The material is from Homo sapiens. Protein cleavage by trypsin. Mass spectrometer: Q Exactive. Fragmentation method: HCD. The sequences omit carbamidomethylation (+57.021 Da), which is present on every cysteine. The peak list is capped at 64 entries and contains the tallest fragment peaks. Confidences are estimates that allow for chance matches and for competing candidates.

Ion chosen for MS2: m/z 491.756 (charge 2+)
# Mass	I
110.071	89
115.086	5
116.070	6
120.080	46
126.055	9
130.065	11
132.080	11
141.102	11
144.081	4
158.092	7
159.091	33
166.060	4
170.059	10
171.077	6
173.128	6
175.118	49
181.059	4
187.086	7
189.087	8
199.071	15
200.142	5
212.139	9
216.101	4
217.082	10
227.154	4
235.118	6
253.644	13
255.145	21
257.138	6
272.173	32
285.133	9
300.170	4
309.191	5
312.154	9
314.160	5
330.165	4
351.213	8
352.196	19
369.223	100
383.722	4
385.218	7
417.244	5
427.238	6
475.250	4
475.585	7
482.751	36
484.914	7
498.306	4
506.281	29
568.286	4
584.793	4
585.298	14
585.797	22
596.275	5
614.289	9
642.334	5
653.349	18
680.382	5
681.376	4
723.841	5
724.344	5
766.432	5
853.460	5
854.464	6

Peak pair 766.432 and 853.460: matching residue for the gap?
The interval measures 87.028 and matches serine (S), residue mass 87.032.

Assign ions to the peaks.
y3	369.223
imm H	110.071
y1	175.118
imm F	120.080
precursor-H2O^2	482.751
y2	272.173
y4	506.281
y2-NH3	255.145
y3-NH3	352.196
y5	653.349
b2-H2O	199.071
y4^2	253.644
b2	217.082
b5	614.289
int. FH	285.133
b3-H2O	312.154
y3-H2O	351.213
a2	189.087
y1-NH3	158.092
int. FH-CO	257.138
y7^2	427.238
int. HP	235.118
y6	766.432
b5-H2O	596.275
y7	853.460
b3	330.165
y6^2	383.722

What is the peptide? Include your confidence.
ESLFHPPR
Certainty: confident, 99%

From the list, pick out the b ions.
b2, b3 and b5.

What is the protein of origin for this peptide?
AT-rich interactive domain-containing protein 2 (ARID2, Q68CP9), residues 267 to 274.